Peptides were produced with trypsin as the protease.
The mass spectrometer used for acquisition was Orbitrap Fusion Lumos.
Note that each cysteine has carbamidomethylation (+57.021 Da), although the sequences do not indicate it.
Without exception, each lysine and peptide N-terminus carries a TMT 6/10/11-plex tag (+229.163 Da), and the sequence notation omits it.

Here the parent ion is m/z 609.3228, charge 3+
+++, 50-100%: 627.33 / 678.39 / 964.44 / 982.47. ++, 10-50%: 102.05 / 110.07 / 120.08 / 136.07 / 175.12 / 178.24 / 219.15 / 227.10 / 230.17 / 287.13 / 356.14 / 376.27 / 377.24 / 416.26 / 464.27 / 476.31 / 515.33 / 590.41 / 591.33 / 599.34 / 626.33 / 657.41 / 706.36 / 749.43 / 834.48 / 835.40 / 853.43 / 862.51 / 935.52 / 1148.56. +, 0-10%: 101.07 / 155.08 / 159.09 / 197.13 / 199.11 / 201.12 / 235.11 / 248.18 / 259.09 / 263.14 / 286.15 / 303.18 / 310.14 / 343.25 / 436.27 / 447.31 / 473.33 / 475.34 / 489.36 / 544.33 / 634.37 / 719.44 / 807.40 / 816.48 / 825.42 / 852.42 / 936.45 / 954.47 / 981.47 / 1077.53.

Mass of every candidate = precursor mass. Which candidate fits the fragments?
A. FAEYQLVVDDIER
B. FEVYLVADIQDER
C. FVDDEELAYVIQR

Choice C, FVDDEELAYVIQR.

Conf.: almost certain
Assignments: y1 = 175.12 | y2 = 303.18 | y3 = 416.26 | y4 = 515.33 | y5 = 678.39 | y6 = 749.43 | y7 = 862.51 | b1 = 377.24 | b2 = 476.31 | b3 = 591.33 | b4 = 706.36 | b5 = 835.40 | b6 = 964.44 | b7 = 1077.53 | b8 = 1148.56 | y2-NH3 = 286.15 | a5 = 807.40 | a6 = 936.45 | internal AY = 235.11 | internal EE = 259.09 | internal YV = 263.14 | imm. Q = 101.07 | imm. E = 102.05 | imm. F = 120.08 | imm. Y = 136.07 | intact tag = 230.17